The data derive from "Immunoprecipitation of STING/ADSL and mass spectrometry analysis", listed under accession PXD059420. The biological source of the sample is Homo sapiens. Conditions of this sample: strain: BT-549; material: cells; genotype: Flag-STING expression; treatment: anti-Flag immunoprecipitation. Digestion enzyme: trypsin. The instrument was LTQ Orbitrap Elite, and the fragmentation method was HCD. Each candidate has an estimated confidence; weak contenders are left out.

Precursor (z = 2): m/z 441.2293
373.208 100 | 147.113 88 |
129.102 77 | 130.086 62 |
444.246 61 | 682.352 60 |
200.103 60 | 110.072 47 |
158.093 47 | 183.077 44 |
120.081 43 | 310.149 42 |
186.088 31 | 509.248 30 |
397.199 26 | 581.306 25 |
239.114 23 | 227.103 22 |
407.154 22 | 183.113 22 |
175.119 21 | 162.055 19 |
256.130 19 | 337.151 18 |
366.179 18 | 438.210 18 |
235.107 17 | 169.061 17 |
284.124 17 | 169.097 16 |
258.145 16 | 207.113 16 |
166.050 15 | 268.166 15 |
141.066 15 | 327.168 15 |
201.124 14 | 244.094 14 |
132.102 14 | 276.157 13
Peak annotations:
y1 +K	147.11
y2 +E	276.16
y3 +P	373.21
y4 +A	444.25
y5 +H	581.31
y6 +T	682.35
b2 +AQ	200.10
b4 +TH	438.21
b5 +A	509.25
y1-H2O	129.10
y1-NH3	130.09
y2-H2O	258.15
y7-NH3(2+)	397.20
b2-NH3	183.08
b3-NH3	284.12
AP internal	169.10
PE internal	227.10
TH internal	239.11
THA internal	310.15
immonium H	110.07
Possible sequences:
* AQTHAPEK (almost certain)
Modified residues: none; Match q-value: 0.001; Neutral mass: 880.444 Da; Termini: one end was not made by the enzyme; Stretches of unproven order: A1-Q2